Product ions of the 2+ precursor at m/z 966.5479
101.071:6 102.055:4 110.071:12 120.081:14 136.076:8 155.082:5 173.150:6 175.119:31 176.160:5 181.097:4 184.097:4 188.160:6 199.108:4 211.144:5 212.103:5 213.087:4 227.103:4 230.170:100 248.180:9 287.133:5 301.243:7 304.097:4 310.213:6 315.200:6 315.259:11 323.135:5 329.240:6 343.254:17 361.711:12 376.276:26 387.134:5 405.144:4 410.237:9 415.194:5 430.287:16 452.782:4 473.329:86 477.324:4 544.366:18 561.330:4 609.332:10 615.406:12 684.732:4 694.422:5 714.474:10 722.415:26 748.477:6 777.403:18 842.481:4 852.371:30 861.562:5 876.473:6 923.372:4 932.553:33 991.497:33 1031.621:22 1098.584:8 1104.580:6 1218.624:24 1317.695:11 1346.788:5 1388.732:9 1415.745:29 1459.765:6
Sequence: [TMT6plex]-ISMSEVDLNVAAPK[TMT6plex], very high, 99%
Monoisotopic mass: 1931.0803 Da | Precursor error: +0.5 ppm | Matched intensity: 51% | Backbone bonds with an ion: 12 of 13 | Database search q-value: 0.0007 | Protein: Neuroblast differentiation-associated protein AHNAK (AHNAK, Q09666) | Position in protein: 569-582 | Protein's organism: Homo sapiens | Precursor neutral mass: 1931.081 Da | Residues the ladder does not order: S4-E5
Fragment matches: imm(E) at 102.06 | tag ion at 230.17 | a1 at 315.26 | b1 at 343.25 | y1 at 376.28 | b2 at 430.29 | y2 at 473.33 | y3 at 544.37 | b3 at 561.33 | y4 at 615.41 | y5 at 714.47 | b5 at 777.40 | b6 at 876.47 | b7 at 991.50 | b8 at 1104.58 | b9 at 1218.62 | b10 at 1317.70 | b11 at 1388.73 | b12 at 1459.77

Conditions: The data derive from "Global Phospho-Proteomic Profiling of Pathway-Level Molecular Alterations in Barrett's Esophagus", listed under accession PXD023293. The biological source of the sample is Homo sapiens. Sample conditions: material: esophageal biopsy; multiplexed: Barrett's esophagus, paired adjacent normal and non-Barrett's control biopsies. Cleaved with trypsin. Measurements were performed with Q Exactive HF-X as the instrument. Fragment m/z values are singly charged equivalents where a charge could be assigned, and as recorded otherwise.